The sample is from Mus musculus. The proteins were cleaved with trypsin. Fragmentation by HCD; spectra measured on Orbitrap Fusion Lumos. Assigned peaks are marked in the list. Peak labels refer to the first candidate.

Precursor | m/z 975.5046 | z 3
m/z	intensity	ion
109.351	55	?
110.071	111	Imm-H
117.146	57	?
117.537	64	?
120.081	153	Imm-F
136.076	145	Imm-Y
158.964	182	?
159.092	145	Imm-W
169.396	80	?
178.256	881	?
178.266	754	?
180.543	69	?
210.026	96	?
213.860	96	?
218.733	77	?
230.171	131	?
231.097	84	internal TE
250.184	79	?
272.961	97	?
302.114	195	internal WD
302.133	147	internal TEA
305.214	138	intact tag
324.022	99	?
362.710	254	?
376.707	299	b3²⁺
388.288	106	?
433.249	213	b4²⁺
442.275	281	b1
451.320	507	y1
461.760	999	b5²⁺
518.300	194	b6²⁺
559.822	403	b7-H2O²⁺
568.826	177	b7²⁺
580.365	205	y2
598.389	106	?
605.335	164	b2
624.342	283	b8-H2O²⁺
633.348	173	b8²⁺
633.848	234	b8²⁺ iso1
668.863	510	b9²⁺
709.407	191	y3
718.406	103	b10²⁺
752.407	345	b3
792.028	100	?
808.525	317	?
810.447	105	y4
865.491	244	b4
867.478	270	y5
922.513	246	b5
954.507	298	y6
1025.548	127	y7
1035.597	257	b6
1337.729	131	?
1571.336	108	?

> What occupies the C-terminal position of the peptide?
It is lysine (K).

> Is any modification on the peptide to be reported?
Yes. Mods: a TMTpro tag on the N-terminus and a TMTpro tag on K20.

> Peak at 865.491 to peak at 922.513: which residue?
Observed 57.022, residue mass 57.021, matched to glycine (G).

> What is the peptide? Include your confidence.
[+304.2071]-HYFIGITEAVWDYASGTEEK[+304.2071]
Estimated probability: 0.99

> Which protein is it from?
Ceruloplasmin (Cp, Q61147), residues 23 to 42.

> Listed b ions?
b1, b2, b3, b4, b5, b6, b7, b8, b9 and b10.